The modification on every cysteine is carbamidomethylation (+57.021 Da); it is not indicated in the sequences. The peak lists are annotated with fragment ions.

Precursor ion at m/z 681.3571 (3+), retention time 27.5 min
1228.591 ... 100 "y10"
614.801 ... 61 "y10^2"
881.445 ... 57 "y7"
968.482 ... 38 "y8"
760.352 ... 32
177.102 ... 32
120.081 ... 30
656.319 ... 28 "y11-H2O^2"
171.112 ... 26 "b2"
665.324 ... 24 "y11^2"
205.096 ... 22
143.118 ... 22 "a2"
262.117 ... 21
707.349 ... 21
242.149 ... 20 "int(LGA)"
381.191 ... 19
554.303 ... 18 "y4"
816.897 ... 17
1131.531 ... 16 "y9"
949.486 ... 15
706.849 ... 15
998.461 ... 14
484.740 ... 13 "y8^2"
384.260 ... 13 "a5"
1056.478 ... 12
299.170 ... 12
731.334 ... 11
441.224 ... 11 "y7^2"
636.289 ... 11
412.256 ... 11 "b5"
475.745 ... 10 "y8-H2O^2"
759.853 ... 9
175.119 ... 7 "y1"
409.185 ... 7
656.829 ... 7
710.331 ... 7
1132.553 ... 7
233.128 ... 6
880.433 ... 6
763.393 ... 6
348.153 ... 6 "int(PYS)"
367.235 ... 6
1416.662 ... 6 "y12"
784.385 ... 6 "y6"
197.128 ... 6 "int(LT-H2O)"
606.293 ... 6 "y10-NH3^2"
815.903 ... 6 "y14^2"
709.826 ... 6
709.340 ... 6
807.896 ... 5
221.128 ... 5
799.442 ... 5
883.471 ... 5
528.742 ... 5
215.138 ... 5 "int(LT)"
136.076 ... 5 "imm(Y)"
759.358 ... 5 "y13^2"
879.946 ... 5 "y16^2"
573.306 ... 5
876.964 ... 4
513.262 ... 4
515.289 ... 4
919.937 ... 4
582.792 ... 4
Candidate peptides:
* GLLGALTSTPYSPTQ(+0.98)HLER 0.99
Modifications: deamidation on Q15
Mass error: +0.7 ppm
Share of listed intensity explained: 56%
Source protein: CYFIP-related Rac1 interactor B (CYRIB, Q9NUQ9)
Location: 106-124
Organism: Homo sapiens
Observed mass: 2041.049 Da

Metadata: Species: Homo sapiens. Experimental condition: run type: fraction series; strain: HEK293; material: cells; fraction: 20. Digestion protease: trypsin. Fragmentation: HCD.